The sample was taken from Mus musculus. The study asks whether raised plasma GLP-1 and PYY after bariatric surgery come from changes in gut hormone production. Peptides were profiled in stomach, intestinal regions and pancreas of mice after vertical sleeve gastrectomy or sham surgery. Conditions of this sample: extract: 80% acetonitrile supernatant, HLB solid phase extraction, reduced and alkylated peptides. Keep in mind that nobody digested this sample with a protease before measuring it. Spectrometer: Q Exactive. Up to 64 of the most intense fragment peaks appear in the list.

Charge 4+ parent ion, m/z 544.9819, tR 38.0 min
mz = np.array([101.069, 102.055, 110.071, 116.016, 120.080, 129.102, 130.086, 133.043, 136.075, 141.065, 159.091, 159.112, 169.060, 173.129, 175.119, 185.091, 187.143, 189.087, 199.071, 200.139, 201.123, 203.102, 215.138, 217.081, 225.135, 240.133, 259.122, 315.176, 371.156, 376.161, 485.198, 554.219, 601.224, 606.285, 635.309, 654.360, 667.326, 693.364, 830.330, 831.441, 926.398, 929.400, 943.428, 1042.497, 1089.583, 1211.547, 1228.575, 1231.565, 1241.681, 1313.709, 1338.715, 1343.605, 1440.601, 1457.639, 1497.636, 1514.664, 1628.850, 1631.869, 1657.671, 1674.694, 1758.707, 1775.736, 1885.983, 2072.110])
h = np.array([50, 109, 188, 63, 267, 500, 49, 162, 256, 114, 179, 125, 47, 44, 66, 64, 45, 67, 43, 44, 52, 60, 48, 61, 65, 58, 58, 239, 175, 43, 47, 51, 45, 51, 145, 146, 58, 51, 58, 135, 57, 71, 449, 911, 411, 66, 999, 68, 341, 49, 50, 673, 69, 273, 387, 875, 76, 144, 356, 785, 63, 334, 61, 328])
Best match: NADTTC(cam)GNDWVC(cam)EHRWR (almost certain)
Mods: carbamidomethylation on C6 and carbamidomethylation on C12 | Formula: C89H129N31O30S2 | Bond coverage: 10 of 16 | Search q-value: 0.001 | Measured neutral mass: 2175.898 Da
Identified fragments: 175.119 y1, 654.360 y4, 943.428 y6, 1042.497 y7, 1228.575 y8, 1343.605 y9, 1457.639 y10, 1514.664 y11, 1674.694 y12, 1775.736 y13, 926.398 y6-NH3, 1211.547 y8-NH3, 606.285 y8-NH3++, 1497.636 y11-NH3, 1657.671 y12-NH3, 1758.707 y13-NH3, 169.060 b2-NH3, 485.198 b5-H2O, 185.091 int(TT-H2O), 189.087 int(DT-CO), 199.071 int(DT-H2O), 203.102 int(TT), 217.081 int(DT), 102.055 imm(E), 110.071 imm(H), 133.043 imm(C(cam)), 159.091 imm(W)